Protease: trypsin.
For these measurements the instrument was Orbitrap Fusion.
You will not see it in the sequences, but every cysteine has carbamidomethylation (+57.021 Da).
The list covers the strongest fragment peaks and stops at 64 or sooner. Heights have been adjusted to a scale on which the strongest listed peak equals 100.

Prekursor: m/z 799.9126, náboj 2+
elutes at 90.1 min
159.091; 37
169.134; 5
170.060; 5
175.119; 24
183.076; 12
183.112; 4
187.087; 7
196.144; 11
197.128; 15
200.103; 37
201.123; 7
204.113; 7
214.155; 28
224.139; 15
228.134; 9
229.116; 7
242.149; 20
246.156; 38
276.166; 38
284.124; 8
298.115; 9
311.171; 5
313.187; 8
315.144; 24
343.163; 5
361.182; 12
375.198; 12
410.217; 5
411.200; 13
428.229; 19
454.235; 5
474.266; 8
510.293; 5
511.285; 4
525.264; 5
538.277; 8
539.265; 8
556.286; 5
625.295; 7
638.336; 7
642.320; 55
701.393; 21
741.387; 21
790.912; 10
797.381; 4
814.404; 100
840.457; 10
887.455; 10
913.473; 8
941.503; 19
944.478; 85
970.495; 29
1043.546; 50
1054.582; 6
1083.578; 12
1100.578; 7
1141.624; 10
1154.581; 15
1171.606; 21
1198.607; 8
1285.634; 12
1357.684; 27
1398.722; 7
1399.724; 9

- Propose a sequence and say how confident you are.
    QLWQVGADQVVAER	90%

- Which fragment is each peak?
  y1 = 175.119; y3 = 375.198; y4 = 474.266; y6 = 701.393; y8 = 887.455; y9 = 944.478; y10 = 1043.546; y11 = 1171.606; y12 = 1357.684; b2 = 242.149; b3 = 428.229; b4 = 556.286; y11-NH3 = 1154.581; b2-H2O = 224.139; b3-H2O = 410.217; b3-NH3 = 411.200; b4-H2O = 538.277; b4-NH3 = 539.265; a2 = 214.155; p-H2O++ = 790.912; internal QV = 228.134; internal WQ = 315.144; internal DQV = 343.163; imm(W) = 159.091
Further peaks fit a co-eluting peptide: LDVQSLTVVPPGDTR, charge 2, m/z 798.93; its peaks: b2 = 229.116; y2 = 276.166; y6 = 642.320; y7 = 741.387; y8 = 840.457; y9 = 941.503; y10 = 1054.582; y11 = 1141.624